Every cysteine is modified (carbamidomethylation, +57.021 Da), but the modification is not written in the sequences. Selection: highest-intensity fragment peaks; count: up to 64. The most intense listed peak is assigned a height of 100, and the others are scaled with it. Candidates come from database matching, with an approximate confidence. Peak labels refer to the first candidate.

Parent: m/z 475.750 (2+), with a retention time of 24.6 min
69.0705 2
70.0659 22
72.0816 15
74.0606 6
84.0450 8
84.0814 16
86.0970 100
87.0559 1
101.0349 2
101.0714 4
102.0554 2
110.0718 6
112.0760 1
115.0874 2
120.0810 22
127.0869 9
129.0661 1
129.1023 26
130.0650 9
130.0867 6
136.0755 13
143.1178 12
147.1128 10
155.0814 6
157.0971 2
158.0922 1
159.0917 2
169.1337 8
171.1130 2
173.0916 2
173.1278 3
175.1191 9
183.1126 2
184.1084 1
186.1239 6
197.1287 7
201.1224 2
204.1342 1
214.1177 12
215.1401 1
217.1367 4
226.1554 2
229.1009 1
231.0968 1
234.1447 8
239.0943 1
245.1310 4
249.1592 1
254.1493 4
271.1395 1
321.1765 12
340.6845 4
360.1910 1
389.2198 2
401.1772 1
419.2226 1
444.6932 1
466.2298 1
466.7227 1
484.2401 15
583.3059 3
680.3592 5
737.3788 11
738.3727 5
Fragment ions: {"147.1128": "y1", "234.1447": "y2", "321.1765": "y3", "484.2401": "y4", "583.3059": "y5", "680.3592": "y6", "340.6845": "y6++", "737.3788": "y7", "101.0349": "b1", "214.1177": "b2", "271.1395": "b3", "129.1023": "y1-H2O", "130.0867": "y1-NH3", "466.2298": "y4-H2O", "360.1910": "y7-H2O++", "186.1239": "a2", "127.0869": "internal-GP-CO", "143.1178": "internal-IG-CO", "155.0814": "internal-GP", "169.1337": "internal-PV-CO", "171.1130": "internal-IG", "197.1287": "internal-PV", "254.1493": "internal-GPV", "70.0659": "P immonium", "72.0816": "V immonium", "84.0814": "K-NH3 immonium", "86.0970": "L/I immonium", "136.0755": "Y immonium"}
Peptide: [+43.0058]-GIGPVYSSK (0.99)
Calculated mass: 949.4869 Da
Explained intensity: 74%
Bond coverage: 8 of 8
Protein match: Adenylosuccinate synthetase isozyme 2 (ADSS2, P30520)
Position in protein: 165-173
Measured neutral mass: 949.485 Da

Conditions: Organism: Homo sapiens. Experimental condition: material: lung tissue; clinical group: lung squamous cell carcinoma tumor; method: label-free LC-MS/MS, Q Exactive, basic reversed-phase fractionation; fraction: bRPLC fraction 06. Digested with trypsin. The spectra were recorded with HCD fragmentation.